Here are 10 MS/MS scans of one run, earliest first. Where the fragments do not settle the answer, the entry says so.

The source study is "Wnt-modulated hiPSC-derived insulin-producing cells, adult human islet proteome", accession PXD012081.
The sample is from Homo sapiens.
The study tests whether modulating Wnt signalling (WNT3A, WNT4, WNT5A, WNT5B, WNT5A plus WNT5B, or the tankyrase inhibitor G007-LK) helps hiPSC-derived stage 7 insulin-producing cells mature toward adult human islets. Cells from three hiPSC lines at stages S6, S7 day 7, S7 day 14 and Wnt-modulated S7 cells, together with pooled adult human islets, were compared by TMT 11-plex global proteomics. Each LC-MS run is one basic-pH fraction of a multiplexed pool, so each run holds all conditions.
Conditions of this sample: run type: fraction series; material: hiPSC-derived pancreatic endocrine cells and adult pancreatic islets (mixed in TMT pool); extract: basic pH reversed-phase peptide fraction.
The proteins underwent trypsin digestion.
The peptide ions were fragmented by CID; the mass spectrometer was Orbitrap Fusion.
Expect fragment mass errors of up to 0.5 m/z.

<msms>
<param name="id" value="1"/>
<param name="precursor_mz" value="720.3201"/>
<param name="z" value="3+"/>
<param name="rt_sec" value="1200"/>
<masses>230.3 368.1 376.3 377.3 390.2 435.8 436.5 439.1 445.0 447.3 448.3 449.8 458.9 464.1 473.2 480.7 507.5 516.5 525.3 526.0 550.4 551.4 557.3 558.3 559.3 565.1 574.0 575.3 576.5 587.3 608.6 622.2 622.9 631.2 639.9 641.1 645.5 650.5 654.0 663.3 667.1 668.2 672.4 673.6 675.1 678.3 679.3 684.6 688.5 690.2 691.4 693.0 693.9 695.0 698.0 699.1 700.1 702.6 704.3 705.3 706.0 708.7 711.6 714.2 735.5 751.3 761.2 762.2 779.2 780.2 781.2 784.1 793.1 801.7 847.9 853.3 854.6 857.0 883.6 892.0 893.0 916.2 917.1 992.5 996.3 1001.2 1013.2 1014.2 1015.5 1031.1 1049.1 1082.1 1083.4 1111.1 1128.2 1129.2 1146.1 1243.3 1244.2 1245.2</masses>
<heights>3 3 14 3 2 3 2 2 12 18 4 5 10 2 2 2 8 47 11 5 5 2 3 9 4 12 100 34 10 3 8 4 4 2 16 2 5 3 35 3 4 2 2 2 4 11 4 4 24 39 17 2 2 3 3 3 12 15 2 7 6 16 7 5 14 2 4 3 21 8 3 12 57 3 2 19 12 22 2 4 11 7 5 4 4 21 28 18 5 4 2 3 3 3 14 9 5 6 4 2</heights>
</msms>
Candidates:
1) (+229.16)-C(+57.02)C(+57.02)QTHDN(+0.98)C(+57.02)YDQAK(+229.16) | near certain
Calculated monoisotopic mass: 2157.9284 Da
Species: Homo sapiens
Precursor neutral mass: 2157.938 Da
Order taken from the database: C2-Q3
Fragment assignments: y1 = 376.3, y2 = 447.3, y3 = 575.3, y4 = 690.2, y5 = 853.3, y8 2+ = 622.2, b1 = 390.2, b3 = 678.3, b4 = 779.2, b5 = 916.2, b5 2+ = 458.9, b6 2+ = 516.5, b7 2+ = 574.0, b8 2+ = 654.0, b9 2+ = 735.5, b10 2+ = 793.1, b11 2+ = 857.0, y3-NH3 = 558.3, b4-H2O = 761.2, b10-NH3 2+ or b10-H2O 2+ = 784.1, y6 or b6-H2O = 1013.2, y7 or b7-H2O = 1128.2, y1 iso1 = 377.3, y2 iso1 = 448.3, y3-NH3 iso1 = 559.3, y3 iso1 = 576.5, b3 iso1 = 679.3, y4 iso1 = 691.4, b4 iso1 = 780.2, b5 iso1 = 917.1

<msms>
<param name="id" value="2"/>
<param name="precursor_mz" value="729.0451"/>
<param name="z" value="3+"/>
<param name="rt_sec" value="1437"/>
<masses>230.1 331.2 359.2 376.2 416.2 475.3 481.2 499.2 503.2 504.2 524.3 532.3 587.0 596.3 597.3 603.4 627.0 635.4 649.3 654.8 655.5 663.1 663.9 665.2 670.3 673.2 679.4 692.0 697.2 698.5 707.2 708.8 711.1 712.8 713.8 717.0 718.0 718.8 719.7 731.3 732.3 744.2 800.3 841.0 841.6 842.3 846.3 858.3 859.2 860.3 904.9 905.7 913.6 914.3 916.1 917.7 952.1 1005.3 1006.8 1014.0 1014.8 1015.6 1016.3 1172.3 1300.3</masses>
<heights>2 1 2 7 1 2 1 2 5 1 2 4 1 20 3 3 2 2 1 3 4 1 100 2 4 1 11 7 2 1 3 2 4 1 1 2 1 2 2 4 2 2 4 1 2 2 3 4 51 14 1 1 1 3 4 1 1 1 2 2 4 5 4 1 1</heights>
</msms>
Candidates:
1) (+229.16)-EGSP(+15.99)GADGPP(+15.99)GRDGAAGVK(+229.16) | likely
Precursor neutral mass: 2184.113 Da
Fragment assignments: y1 = 376.2, y3 = 532.3, y4 = 603.4, y6 = 731.3, y7 = 846.3, y12 2+ = 663.9, b3 = 503.2, b7 = 859.2, b8 = 916.1, b12 2+ = 670.3, y12-H2O 2+ = 654.8, b13-H2O 2+ = 718.8, b3 iso1 = 504.2, y6 iso1 = 732.3, b7 iso1 = 860.3

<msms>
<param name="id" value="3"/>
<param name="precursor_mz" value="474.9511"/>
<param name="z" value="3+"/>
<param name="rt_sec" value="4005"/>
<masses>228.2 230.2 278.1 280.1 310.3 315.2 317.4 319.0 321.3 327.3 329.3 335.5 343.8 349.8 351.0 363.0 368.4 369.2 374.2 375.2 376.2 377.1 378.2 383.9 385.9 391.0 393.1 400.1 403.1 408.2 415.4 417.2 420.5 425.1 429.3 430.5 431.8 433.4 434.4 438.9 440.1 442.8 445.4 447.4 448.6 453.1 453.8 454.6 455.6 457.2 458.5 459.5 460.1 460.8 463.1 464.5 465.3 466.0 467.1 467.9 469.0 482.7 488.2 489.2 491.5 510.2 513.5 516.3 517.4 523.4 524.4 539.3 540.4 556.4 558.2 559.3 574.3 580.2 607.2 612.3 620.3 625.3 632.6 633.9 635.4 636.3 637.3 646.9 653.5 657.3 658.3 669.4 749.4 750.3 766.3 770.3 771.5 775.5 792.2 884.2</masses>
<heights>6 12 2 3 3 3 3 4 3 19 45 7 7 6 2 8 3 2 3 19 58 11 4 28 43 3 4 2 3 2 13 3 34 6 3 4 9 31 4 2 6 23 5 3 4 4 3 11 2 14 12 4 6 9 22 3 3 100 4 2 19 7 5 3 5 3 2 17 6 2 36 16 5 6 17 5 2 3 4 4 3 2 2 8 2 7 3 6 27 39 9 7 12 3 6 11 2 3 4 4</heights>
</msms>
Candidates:
1) (+229.16)-NN(+0.98)VVINYK(+229.16) | likely
2) (+229.16)-N(+0.98)NVVINYK(+229.16) | long shot
The peaks do not settle the modification site.
Species: Homo sapiens
Precursor neutral mass: 1421.831 Da
Fragment assignments for the first candidate: y1 = 376.2, y2 = 539.3, y3 2+ = 327.3, y4 2+ = 383.9, y5 2+ = 433.4, b2 2+ = 230.2, b3 = 558.2, b4 = 657.3, b4 2+ = 329.3, b5 = 770.3, b5 2+ = 385.9, b6 2+ = 442.8, b7 2+ = 524.4, y4-NH3 = 749.4, p-H2O 3+ = 469.0, y1 iso1 = 377.1, b3 iso1 = 559.3, b4 iso1 = 658.3, y4-NH3 iso1 = 750.3, b5 iso1 = 771.5

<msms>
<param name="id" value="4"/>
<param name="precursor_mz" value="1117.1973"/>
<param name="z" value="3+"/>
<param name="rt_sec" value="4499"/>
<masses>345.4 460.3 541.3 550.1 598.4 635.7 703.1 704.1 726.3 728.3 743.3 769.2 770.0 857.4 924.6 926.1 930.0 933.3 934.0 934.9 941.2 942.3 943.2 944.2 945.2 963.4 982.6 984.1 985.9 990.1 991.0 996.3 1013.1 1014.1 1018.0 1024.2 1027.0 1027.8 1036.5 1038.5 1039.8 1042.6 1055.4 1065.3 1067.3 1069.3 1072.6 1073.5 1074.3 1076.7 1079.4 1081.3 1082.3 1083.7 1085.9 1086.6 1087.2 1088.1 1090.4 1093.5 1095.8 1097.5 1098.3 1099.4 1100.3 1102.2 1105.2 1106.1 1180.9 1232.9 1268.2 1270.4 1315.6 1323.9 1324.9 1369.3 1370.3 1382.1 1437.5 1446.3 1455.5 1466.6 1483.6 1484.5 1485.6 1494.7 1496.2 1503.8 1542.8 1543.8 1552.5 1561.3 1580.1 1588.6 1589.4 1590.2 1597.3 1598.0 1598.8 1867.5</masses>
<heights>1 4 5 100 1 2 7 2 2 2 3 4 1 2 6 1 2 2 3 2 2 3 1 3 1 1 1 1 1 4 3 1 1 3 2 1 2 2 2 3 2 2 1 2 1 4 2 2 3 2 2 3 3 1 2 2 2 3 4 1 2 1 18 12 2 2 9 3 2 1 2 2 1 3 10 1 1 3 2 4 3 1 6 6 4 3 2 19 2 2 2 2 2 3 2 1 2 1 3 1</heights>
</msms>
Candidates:
1) (+229.16)-N(+0.98)DQDTWDYTNPNLSGQGDPGSNPNK(+229.16)R | very likely
2) (+229.16)-NDQ(+0.98)DTWDYTNPNLSGQGDPGSNPNK(+229.16)R | long shot
The peaks do not settle the modification site.
Calculated monoisotopic mass: 3348.5649 Da
Species: Homo sapiens
Precursor neutral mass: 3348.570 Da
Order taken from the database: N1-D4, T5-W6, T9-N10, P11-Q16, G17-D18, P19-G20, S21-N22, P23-R26
Fragment assignments for the first candidate: y4 = 743.3, y6 = 944.2, y8 = 1098.3, y8 2+ = 550.1, y10 = 1270.4, y16 2+ = 934.0, y22 2+ = 1323.9, b4 = 703.1, b6 = 990.1, b7 = 1105.2, b8 = 1268.2, b10 = 1483.6, b4 iso1 = 704.1, y6 iso1 = 945.2, y8 iso1 = 1099.4, b7 iso1 = 1106.1, b10 iso1 = 1484.5

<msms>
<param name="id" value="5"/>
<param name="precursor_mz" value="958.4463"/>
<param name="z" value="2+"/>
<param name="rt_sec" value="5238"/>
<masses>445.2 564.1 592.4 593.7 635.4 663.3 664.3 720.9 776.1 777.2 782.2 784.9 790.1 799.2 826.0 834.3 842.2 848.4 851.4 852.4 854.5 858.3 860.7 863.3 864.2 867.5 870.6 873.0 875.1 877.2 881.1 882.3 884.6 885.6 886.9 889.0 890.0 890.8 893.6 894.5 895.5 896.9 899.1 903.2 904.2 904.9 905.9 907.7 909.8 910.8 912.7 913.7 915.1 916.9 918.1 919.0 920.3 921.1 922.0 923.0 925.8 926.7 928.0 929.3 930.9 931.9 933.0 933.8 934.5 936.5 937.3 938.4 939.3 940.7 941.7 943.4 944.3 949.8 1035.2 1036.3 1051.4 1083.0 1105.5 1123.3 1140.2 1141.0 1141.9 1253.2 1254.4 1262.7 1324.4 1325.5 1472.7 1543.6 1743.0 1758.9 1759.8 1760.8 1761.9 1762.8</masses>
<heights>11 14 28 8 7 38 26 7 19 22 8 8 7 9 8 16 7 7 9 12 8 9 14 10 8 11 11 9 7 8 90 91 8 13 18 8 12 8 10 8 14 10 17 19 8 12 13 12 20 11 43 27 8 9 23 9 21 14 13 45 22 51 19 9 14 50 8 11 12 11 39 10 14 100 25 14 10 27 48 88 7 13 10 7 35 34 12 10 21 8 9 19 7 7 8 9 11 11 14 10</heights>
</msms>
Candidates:
1) (+229.16)-GSAFAIGSDGLC(+57.02)C(+57.02)Q(+0.98)SR | toss-up
Precursor neutral mass: 1914.878 Da
Fragment assignments: y7 = 881.1, y10 = 1140.2, y11 = 1253.2, y12 = 1324.4, b3 = 445.2, b5 = 663.3, b6 = 776.1, b8 = 920.3, b9 = 1035.2, y10-NH3 = 1123.3, a4 = 564.1, b8 iso1 = 921.1

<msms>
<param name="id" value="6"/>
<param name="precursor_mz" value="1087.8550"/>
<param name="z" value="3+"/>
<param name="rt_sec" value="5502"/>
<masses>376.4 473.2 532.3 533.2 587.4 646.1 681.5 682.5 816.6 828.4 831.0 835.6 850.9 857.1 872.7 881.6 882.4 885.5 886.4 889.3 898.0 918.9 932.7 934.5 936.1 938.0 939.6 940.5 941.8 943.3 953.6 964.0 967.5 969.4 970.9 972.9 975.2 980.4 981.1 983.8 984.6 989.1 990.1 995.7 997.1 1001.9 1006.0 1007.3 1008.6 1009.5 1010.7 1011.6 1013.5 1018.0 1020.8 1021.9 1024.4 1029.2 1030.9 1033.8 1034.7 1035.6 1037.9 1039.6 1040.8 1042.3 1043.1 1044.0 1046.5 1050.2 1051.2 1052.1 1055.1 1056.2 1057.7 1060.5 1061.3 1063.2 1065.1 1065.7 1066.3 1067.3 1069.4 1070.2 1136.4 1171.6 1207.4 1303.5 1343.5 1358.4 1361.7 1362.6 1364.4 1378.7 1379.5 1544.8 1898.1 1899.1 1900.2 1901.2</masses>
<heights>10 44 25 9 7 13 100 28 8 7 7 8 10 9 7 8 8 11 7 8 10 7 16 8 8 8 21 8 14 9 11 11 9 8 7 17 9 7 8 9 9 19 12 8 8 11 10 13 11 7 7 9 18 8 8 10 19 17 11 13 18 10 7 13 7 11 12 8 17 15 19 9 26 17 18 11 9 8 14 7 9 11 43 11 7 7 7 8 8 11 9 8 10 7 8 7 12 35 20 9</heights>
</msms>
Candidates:
1) (+229.16)-SEEASWSESGVSSSSGDGPFAGGEVDK(+229.16)R picked at isotope +2 | very likely
Calculated monoisotopic mass: 3258.5319 Da
Species: Homo sapiens
Precursor neutral mass: 3260.543 Da (M+2 peak)
Order taken from the database: S1-E3, A4-E8, S9-V11, S13-D17, G18-F20, A21-D26, K27-R28
Fragment assignments: y2 = 532.3, y8 = 1060.5, y11 = 1361.7, y11 2+ = 681.5, y16 2+ = 898.0, y17 2+ = 941.8, y20 2+ = 1063.2, y25 2+ = 1343.5, b11 = 1378.7, b17 = 1899.1, b18-H2O 2+ = 969.4, b19-H2O 2+ = 1018.0, y6 or y17-H2O 2+ = 932.7, y2 iso1 = 533.2, y11 iso1 = 1362.6, b17 iso1 = 1900.2

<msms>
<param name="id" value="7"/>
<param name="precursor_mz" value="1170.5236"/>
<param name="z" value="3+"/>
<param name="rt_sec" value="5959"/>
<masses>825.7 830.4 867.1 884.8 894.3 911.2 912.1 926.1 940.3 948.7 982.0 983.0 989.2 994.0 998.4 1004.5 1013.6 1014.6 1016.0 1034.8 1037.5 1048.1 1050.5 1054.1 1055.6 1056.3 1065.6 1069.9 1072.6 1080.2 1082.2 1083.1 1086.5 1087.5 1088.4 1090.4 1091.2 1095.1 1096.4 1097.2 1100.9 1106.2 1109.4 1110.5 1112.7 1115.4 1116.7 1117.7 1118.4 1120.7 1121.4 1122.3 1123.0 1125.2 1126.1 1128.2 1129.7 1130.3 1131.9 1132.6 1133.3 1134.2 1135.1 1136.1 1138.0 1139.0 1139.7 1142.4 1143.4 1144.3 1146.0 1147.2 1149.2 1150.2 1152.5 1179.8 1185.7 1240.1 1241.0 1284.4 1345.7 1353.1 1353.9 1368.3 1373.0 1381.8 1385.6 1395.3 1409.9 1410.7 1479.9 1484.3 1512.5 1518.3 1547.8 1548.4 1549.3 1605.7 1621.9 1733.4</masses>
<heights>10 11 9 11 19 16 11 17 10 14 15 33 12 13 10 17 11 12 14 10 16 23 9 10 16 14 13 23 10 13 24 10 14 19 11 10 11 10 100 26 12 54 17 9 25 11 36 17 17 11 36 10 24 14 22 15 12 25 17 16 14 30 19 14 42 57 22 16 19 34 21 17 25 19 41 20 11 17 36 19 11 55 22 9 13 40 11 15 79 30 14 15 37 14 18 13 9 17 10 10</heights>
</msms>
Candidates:
1) NWDAGFGGPGASSNPC(+57.02)SDSYHGPSANSEVEVK(+229.16) | toss-up
Precursor neutral mass: 3508.549 Da
Fragment assignments: y11 = 1345.7, y17 2+ = 1048.1, y18 2+ = 1096.4, y21 2+ = 1241.0, y24 2+ = 1353.1, y25 2+ = 1381.8, y26 2+ = 1409.9, y28 2+ = 1512.5, y29 2+ = 1547.8, b20 2+ = 1014.6, b30 2+ = 1518.3

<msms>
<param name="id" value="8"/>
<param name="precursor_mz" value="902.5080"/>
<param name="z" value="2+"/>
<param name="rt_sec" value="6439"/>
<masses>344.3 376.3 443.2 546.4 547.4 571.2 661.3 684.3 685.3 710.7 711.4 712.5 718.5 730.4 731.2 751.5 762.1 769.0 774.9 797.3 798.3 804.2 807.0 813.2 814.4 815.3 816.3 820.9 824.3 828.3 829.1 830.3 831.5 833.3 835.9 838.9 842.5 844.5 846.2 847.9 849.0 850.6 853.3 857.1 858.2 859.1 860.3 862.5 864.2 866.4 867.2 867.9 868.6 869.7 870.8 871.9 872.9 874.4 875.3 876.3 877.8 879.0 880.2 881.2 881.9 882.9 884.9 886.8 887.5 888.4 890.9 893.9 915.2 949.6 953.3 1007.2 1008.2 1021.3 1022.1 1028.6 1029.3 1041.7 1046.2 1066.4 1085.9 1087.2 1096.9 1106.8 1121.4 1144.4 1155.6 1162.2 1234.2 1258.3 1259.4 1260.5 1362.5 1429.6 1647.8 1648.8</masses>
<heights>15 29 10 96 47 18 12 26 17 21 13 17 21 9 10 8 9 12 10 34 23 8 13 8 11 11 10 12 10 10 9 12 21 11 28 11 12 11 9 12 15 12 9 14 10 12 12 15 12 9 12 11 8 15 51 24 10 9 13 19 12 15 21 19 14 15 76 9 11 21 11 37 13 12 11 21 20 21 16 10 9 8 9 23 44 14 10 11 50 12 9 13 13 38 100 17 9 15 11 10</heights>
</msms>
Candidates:
1) (+229.16)-NVQLIC(+57.02)EGN(+0.98)GLK(+229.16) | near certain
Calculated monoisotopic mass: 1802.9966 Da
Species: Homo sapiens
Precursor neutral mass: 1803.001 Da
Order taken from the database: C6-G8, G10-L11
Fragment assignments: y1 = 376.3, y3 = 546.4, y4 = 661.3, y7 = 1007.2, b1 = 344.3, b2 = 443.2, b3 = 571.2, b4 = 684.3, b5 = 797.3, b9 = 1258.3, b5 iso1 = 798.3

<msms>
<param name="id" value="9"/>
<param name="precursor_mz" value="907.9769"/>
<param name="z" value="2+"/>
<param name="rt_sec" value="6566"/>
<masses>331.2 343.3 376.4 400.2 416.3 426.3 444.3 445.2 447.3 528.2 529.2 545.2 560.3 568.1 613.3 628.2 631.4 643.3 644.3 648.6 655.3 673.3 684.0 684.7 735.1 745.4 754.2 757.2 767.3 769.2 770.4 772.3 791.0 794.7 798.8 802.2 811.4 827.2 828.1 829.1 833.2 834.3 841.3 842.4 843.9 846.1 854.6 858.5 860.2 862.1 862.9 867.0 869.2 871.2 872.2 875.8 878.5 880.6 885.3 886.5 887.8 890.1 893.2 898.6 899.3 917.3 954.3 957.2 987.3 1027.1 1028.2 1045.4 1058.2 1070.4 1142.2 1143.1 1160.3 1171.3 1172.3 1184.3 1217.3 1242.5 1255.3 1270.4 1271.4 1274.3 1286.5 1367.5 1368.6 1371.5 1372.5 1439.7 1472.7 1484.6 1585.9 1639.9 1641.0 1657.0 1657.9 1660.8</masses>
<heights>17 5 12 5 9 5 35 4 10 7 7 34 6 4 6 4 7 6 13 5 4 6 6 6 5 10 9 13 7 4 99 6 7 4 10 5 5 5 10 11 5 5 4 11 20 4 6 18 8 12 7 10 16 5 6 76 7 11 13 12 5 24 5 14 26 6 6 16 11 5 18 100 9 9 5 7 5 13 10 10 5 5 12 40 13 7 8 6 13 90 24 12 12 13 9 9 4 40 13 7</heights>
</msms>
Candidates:
1) (+229.16)-TLPGGN(+0.98)QC(+57.02)IVPIC(+57.02)R | near certain
Calculated monoisotopic mass: 1813.9382 Da
Precursor neutral mass: 1813.939 Da
Order taken from the database: P3-G5, I12-R14
Fragment assignments: y4 = 545.2, y5 = 644.3, y6 = 757.2, y7 = 917.3, y8 = 1045.4, y9 = 1160.3, y12 = 1371.5, y13 = 1484.6, b1 = 331.2, b2 = 444.3, b5 = 655.3, b6 = 770.4, b8 = 1058.2, b9 = 1171.3, b10 = 1270.4, b11 = 1367.5, y4-NH3 = 528.2, b2-H2O = 426.3, a2 = 416.3, b2 iso1 = 445.2, b9 iso1 = 1172.3, b10 iso1 = 1271.4, y12 iso1 = 1372.5

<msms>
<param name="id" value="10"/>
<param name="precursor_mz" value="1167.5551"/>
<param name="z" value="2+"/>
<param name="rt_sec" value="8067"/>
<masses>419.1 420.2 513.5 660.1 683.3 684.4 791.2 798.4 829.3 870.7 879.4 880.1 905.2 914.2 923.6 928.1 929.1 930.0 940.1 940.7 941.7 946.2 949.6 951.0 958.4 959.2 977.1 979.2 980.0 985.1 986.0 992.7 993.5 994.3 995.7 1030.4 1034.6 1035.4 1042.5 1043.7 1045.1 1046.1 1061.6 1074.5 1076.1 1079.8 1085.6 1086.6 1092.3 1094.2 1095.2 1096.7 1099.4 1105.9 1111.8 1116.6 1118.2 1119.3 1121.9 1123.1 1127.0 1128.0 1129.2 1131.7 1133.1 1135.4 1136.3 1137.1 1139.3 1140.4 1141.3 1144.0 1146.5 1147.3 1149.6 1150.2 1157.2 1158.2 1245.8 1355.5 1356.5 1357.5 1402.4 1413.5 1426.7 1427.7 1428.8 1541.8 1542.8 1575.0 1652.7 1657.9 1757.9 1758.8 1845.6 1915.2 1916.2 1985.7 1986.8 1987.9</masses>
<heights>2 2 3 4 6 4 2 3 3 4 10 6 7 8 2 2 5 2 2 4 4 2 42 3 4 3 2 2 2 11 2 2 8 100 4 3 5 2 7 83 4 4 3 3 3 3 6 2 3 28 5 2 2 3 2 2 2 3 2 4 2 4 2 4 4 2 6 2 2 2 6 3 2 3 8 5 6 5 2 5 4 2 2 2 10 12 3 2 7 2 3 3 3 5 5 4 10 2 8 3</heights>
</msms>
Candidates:
1) (+229.16)-LGLGIDEDDPTADDTSAAVTE | very likely
Calculated monoisotopic mass: 2333.0961 Da
Species: Homo sapiens
Precursor neutral mass: 2333.096 Da
Order taken from the database: L1-I5, E7-D8, D9-T11, D13-T15, S16-A17, V19-E21
Fragment assignments: y4 = 419.1, b5 = 683.3, b6 = 798.4, b8 = 1042.5, b11 = 1355.5, b12 = 1426.7, b15 = 1757.9, b18 = 1986.8, y7-H2O = 660.1, b11 iso1 = 1356.5, b15 iso1 = 1758.8, b18 iso1 = 1987.9